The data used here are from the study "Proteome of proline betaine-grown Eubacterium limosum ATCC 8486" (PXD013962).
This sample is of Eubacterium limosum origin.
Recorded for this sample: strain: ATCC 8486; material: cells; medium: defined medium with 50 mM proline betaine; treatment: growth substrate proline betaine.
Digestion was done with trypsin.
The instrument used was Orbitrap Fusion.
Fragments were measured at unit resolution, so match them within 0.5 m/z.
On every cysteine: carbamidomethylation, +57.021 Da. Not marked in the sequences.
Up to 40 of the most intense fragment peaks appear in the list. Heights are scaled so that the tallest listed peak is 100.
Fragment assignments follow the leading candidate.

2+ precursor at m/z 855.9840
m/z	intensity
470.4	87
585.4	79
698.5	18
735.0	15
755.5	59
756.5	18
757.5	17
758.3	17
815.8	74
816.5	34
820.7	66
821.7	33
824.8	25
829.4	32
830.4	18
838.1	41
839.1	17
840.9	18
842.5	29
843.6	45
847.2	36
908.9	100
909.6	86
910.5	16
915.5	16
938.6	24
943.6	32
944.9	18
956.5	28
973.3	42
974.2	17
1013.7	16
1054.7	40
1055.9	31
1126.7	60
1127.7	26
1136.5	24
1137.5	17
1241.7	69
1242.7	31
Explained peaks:
470.4: y4
585.4: y5
698.5: y6
755.5: y7
756.5: y7 isotope
842.5: y8
847.2: precursor-18^2
938.6: b9-18
943.6: y9
956.5: b9
1013.7: b10
1126.7: b11
1127.7: b11 isotope
1241.7: b12
1242.7: b12 isotope
Suggested sequence: LLILDEATSGLDPVVR - 0.90
Mods: none | Elemental formula: C76H131N19O25 | Monoisotopic mass: 1709.9564 Da | Error: -1.7 ppm | Precursor neutral mass: 1709.953 Da | Residues whose order the peaks leave open: L1-A7, P13-R16